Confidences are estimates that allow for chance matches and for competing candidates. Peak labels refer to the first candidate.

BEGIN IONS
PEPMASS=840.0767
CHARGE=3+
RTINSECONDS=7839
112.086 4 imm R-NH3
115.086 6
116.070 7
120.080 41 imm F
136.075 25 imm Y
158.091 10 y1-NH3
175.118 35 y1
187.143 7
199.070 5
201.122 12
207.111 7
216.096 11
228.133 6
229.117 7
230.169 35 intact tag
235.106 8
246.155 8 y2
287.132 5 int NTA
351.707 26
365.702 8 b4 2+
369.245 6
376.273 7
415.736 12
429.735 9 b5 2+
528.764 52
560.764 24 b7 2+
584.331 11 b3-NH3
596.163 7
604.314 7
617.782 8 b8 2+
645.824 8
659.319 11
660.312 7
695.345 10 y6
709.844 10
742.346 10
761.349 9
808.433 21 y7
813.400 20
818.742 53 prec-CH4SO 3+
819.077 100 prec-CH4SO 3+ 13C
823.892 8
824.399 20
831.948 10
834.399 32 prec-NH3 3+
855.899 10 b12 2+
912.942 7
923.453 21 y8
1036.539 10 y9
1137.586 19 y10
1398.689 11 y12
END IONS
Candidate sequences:
#1 (tmt)-RSQEQM(ox)DNFTLDINTAYAR: 0.99
PTMs: a TMT 6/10/11-plex tag on the N-terminus and oxidation on M6
Calculated mass: 2517.2121 Da
Bond coverage: 11 of 18
Protein: MICOS complex subunit Mic60 (Immt, Q3KR86)
Location: 479-497
Taxon: Rattus norvegicus
Neutral mass: 2517.208 Da

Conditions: Organisms in this study: Mus musculus and Rattus norvegicus. Peptides were produced with trypsin as the protease. Acquisition was done on Q Exactive HF.